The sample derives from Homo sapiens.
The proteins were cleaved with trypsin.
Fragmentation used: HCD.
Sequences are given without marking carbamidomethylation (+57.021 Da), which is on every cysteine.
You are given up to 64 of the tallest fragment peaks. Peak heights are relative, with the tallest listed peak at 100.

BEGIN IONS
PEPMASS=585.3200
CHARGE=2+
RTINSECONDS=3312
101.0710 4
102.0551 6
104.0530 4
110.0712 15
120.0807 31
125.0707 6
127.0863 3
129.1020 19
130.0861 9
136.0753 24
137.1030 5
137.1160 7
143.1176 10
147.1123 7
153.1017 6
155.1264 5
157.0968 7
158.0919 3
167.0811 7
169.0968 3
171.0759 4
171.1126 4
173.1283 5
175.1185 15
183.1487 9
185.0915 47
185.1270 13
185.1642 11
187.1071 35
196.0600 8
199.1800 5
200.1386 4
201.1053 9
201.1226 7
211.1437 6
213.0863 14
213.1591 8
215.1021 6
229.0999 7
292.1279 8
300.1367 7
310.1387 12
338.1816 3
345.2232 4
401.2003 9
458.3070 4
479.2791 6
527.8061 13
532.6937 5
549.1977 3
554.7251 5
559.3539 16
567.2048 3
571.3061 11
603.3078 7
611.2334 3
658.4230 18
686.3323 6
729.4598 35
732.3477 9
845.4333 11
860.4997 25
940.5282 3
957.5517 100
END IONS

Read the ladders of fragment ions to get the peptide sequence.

The precursor appears at m/z 585.3200 with charge 2+; its neutral mass is 1168.625 Da.

y ions: C-terminus first, starting mass water plus a proton (19.018):
y1 175.1185: +156.1007 = R
y3 345.2232: +170.1047 = a gap (could be A + V, or G + L/I, in either order)
y4 458.3070: +113.0838 = L/I
y5 559.3539: +101.0469 = T
y6 658.4230: +99.0691 = V
y7 729.4598: +71.0368 = A
y8 860.4997: +131.0399 = M
y9 957.5517: +97.0520 = P
Delta (MH+ - last y): 212.08 = a gap (could be D + P, in either order)

b series, N-terminal end first, starting from the mass of a proton (1.007):
b2 213.0863: +212.0790 = a gap (could be D + P, in either order)
b3 310.1387: +97.0524 = P

Sequence with mass gaps: [212.0790]PMAVTL[170.1047]R. Mass does not tell L from I, so L stands for either.

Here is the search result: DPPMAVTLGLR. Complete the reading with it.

212.0790 Da is DP, whose residues add up to 212.080.
170.1047 Da is GL, whose residues add up to 170.106.
Whole peptide: calculated 1168.627 Da, measured 1168.625.

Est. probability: 99%
Peak annotations: 957.55 -> y(9), 185.09 -> a(2), 729.46 -> y(7), 860.50 -> y(8), 658.42 -> y(6), 559.35 -> y(5), 175.12 -> y(1), 213.09 -> b(2), 527.81 -> y(10)++, 310.14 -> b(3), 143.12 -> int AV-CO, 201.11 -> int PM-CO, 292.13 -> b(3)-H2O, 201.12 -> int VT, 300.14 -> int PMA, 229.10 -> int PM, 479.28 -> y(9)++, 173.13 -> int VT-CO, 104.05 -> immonium M, 171.11 -> int AV, 458.31 -> y(4), 345.22 -> y(3), 940.53 -> y(9)-NH3, 158.09 -> y(1)-NH3